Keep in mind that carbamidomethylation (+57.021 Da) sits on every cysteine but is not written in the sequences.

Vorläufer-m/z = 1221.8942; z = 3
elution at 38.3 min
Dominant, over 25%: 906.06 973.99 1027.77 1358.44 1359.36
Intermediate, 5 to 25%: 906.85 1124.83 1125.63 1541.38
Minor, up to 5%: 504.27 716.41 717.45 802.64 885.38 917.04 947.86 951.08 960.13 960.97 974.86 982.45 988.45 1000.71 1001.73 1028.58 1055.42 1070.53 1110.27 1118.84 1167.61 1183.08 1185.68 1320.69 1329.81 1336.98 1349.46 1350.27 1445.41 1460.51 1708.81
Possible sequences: none found
Measured neutral mass: 3662.661 Da

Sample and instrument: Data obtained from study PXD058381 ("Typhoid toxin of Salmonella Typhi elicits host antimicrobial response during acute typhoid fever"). The sample was taken from Homo sapiens. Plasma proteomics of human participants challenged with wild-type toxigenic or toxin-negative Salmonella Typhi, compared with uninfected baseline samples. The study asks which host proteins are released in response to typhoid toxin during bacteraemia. Conditions of this sample: material: blood plasma, immunodepleted of 14 abundant proteins. The digesting enzyme was trypsin. Instrument: LTQ Orbitrap Elite (fragmentation by CID). Expect fragment mass errors of up to 0.5 m/z.